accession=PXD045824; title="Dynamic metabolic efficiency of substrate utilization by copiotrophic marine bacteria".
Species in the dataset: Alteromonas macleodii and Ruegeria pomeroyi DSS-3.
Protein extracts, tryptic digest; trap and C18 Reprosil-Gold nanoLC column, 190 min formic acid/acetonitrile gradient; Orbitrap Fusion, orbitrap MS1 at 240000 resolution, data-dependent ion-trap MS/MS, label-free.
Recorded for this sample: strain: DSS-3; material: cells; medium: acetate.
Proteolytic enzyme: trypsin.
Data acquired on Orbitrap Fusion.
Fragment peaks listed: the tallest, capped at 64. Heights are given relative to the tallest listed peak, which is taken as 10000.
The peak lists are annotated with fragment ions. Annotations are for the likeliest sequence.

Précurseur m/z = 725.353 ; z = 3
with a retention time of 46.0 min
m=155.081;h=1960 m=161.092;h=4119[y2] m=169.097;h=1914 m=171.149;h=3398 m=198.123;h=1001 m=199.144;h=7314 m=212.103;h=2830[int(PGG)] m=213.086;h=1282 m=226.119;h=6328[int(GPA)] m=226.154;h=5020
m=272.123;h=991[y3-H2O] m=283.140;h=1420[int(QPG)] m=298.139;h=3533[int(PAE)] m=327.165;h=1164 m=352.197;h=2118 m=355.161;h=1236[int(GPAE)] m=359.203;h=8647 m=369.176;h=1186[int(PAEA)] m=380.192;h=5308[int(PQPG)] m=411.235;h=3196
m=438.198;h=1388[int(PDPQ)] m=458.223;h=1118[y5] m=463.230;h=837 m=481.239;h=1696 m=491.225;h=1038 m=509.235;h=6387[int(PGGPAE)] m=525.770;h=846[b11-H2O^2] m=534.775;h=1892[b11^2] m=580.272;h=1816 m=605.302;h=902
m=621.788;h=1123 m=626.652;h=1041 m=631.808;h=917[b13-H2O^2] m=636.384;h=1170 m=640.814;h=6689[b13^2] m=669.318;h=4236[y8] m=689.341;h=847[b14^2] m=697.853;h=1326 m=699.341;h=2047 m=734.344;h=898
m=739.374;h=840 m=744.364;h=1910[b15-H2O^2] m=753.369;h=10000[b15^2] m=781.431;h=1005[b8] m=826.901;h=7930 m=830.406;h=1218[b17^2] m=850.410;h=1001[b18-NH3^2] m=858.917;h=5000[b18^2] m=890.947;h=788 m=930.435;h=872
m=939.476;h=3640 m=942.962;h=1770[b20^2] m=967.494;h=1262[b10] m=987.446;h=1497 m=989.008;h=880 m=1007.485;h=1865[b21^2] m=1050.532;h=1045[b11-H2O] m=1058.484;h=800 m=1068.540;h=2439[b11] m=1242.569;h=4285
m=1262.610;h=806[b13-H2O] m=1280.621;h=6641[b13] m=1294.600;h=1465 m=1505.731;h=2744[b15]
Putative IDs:
1. ARKPAAGEGETPDPQPGGPAEAA | very likely
Mods: none
Elemental formula: C91H144N28O34
Calculated mass: 2173.0400 Da
Share of listed intensity explained: 55%
Cleavages seen: 10 of 22
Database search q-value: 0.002
Taxon: Ruegeria pomeroyi
Neutral mass: 2173.037 Da
Termini: one end was not made by the enzyme